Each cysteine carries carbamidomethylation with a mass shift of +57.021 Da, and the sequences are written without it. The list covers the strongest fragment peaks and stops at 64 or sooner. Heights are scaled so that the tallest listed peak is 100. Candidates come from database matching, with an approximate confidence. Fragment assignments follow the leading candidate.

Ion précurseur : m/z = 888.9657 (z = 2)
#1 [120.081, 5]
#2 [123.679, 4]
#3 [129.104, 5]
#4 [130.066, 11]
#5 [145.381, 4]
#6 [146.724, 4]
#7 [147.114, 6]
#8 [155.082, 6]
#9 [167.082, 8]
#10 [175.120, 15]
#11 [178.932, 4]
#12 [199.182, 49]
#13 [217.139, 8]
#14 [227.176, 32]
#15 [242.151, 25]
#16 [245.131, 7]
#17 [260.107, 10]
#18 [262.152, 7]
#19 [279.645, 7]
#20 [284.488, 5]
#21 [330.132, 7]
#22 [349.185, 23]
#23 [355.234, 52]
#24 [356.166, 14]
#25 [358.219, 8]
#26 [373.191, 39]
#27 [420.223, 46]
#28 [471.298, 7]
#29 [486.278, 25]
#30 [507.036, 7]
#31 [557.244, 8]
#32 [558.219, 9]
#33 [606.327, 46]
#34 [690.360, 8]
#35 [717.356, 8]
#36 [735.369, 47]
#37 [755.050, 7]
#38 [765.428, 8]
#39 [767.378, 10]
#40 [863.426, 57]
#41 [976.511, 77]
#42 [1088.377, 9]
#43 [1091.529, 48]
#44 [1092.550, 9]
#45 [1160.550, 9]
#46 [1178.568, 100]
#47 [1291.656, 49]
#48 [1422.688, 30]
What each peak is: 175.120 y1; 199.182 a2; 217.139 int ML-CO; 227.176 b2; 242.151 int LQ; 245.131 int ML; 260.107 int QM; 262.152 y2; 349.185 y3; 355.234 b3; 373.191 int LQM; 420.223 y4; 486.278 b4; 606.327 y6; 717.356 y7-H2O; 735.369 y7; 767.378 y14-NH3^2; 863.426 y8; 976.511 y9; 1091.529 y10; 1160.550 y11-H2O; 1178.568 y11; 1291.656 y12; 1422.688 y13
Putative peptide: ILQMLSDLQESVASSR (0.99)
Formula: C74H129N21O27S
Error: +4.6 ppm
Matched intensity: 83%
Cleavages seen: 13 of 15
Residues the ladder does not order: S11-V12

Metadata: Material from Homo sapiens was analysed. Note that fragmentation was by HCD.